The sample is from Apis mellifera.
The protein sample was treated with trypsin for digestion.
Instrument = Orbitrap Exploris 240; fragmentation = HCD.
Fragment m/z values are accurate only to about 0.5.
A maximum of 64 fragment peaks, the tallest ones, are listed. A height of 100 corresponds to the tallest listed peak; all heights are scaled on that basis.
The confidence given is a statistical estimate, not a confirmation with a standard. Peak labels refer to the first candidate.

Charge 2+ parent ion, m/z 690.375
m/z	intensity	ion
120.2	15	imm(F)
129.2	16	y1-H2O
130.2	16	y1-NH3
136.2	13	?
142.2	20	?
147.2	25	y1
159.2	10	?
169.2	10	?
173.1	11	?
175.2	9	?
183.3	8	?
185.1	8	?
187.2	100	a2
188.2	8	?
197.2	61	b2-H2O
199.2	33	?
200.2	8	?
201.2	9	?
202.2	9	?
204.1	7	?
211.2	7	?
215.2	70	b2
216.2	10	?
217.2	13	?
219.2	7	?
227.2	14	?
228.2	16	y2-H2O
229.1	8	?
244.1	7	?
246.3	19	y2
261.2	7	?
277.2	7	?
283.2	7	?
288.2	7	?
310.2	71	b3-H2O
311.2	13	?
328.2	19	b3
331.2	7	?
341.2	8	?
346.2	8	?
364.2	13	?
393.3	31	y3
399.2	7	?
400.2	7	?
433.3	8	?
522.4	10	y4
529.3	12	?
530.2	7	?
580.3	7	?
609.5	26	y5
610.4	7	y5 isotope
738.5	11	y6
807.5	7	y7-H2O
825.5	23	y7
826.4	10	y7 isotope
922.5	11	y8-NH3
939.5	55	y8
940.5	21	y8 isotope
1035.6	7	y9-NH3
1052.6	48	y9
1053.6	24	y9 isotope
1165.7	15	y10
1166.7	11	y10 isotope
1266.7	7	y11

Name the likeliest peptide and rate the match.
ITILNSESEFVK
Est. probability: 99%